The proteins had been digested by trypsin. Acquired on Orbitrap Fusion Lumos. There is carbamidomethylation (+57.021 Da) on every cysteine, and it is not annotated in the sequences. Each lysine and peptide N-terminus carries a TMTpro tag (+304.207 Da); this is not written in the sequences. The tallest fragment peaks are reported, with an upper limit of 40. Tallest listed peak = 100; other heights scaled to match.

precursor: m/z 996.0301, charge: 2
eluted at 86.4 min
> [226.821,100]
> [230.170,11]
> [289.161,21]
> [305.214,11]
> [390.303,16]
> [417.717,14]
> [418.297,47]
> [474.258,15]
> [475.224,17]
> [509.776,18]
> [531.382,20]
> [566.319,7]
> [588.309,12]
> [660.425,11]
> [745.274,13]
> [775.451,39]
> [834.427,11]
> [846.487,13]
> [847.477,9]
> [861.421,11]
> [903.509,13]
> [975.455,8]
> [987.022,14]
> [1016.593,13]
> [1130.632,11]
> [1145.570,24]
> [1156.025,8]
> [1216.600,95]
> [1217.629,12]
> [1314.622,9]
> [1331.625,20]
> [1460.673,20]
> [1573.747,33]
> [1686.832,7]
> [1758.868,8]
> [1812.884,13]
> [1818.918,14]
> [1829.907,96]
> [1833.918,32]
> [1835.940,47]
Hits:
  LLEDAGLNSWLGEGGR (prob. 99%)
Chemical formula: C81[13C]7H140N22[15N]2O28
Mass error: +0.6 ppm
Matched intensity: 51%
Cleavages seen: 11 of 15
Observed mass: 1990.046 Da
Order not shown by the fragments: S9-W10, G12-E13, G14-R16
Annotated peaks:
289.161,y3
305.214,tag ion
390.303,a1
418.297,b1
475.224,y5
531.382,b2
588.309,y6
660.425,b3
775.451,b4
846.487,b5
861.421,y8
903.509,b6
975.455,y9
987.022,parent-H2O(2+)
1016.593,b7
1130.632,b8
1145.570,y11
1216.600,y12
1331.625,y13
1460.673,y14
1573.747,y15